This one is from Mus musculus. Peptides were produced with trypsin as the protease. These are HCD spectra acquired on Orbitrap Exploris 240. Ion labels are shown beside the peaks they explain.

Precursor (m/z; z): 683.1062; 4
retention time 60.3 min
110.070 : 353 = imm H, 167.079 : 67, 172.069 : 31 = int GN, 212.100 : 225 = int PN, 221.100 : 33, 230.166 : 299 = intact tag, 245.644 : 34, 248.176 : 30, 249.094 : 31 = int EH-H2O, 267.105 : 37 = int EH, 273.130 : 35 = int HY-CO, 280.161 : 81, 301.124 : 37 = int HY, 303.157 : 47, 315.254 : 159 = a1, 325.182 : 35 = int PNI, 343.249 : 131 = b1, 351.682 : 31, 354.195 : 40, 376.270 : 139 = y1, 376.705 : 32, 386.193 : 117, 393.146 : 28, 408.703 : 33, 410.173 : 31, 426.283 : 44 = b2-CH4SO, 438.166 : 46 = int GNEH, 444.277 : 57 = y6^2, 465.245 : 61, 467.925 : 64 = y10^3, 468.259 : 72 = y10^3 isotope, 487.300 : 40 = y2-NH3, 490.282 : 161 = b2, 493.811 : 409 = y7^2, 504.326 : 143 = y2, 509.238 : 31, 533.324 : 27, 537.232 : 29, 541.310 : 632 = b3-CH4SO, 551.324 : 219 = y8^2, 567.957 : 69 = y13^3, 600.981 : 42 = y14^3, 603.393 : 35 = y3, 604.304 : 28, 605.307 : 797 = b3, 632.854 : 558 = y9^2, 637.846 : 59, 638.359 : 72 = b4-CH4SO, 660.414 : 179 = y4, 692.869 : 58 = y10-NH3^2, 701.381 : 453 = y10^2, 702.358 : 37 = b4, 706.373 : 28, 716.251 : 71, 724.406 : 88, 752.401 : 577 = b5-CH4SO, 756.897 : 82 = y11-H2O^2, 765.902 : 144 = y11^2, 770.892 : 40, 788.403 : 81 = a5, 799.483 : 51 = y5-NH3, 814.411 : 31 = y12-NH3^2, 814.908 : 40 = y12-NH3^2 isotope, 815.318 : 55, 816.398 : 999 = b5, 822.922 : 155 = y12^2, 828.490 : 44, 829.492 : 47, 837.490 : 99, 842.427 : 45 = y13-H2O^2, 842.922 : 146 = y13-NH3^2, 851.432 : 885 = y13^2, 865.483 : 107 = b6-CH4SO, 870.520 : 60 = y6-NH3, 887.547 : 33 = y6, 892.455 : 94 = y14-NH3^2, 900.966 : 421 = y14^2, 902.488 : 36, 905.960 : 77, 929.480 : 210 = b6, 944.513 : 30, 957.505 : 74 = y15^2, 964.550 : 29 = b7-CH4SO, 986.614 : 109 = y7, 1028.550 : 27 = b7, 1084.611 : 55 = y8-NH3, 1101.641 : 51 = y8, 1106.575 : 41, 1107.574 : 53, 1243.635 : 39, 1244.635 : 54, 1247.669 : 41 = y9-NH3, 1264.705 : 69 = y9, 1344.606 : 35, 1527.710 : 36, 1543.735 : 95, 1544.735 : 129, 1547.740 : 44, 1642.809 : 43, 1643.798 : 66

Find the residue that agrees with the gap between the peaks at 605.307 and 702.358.
Observed difference: 97.051. Matching residue: proline (P). Residue mass: 97.053.

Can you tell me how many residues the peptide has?
The peptide has 20 residues.

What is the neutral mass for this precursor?
The m/z less the proton mass (1.00728), all multiplied by 4, is 2728.396 Da.

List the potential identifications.
(+229.16)-IM(+15.99)DPNIVGNEHYDVARGVQK(+229.16)
Est. probability: 99%

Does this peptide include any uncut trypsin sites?
1 in total, after R16.

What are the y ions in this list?
y1, y2, y3, y4, y6, y7, y8, y9, y10, y11, y12, y13, y14 and y15.

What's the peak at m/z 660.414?
You are looking at y4 at m/z 660.414, which corresponds to the last 4 residues (GVQK), charge 1+.

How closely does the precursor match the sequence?
The error is -15.2 ppm relative to the theoretical m/z of 683.1166.